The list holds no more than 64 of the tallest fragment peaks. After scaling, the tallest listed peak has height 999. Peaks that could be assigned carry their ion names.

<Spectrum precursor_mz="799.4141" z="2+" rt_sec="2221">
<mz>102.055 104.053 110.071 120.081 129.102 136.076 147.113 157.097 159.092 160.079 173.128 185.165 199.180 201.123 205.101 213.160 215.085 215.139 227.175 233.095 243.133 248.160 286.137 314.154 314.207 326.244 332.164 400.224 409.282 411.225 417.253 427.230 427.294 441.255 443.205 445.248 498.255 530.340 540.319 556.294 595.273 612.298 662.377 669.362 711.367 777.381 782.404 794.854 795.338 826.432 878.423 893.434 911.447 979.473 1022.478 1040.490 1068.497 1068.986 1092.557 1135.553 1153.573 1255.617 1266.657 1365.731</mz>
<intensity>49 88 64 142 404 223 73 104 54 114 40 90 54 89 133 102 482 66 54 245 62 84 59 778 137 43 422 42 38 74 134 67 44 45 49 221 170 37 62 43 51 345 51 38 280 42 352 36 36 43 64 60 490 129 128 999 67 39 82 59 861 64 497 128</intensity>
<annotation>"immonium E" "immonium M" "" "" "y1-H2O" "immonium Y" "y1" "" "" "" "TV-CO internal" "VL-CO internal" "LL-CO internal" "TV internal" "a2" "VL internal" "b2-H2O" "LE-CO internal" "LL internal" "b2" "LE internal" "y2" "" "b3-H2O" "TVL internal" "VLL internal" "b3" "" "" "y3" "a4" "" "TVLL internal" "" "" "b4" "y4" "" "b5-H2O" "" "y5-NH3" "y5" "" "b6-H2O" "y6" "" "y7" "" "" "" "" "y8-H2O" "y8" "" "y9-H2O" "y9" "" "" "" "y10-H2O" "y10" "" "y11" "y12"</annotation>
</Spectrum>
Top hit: MTVLLEEAVNSYTK
Certainty: secure
Elemental formula: C70H116N16O24S | Monoisotopic mass: 1596.8069 Da | Precursor mass error: +4.2 ppm | Explained intensity: 85% | Bonds covered: 12 of 13 | Source protein: Tetratricopeptide TPR_2 repeat protein (Amuc_0544, B2UP12) | Organism: Akkermansia muciniphila | Precursor neutral mass: 1596.814 Da | Residues whose order the peaks leave open: M1-T2

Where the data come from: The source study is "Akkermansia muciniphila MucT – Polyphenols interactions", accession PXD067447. The sample was prepared from Akkermansia muciniphila ATCC BAA-835. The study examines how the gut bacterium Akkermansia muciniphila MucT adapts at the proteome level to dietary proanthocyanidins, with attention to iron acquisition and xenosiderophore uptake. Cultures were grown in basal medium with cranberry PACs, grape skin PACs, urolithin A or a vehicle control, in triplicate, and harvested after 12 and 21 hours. Experimental condition: strain: MucT (ATCC BAA-835); material: cells; medium: basal medium; treatment: vehicle control; time: 21 h. Cleaved with trypsin. The spectra come from Orbitrap Exploris 480, and fragmentation was by HCD.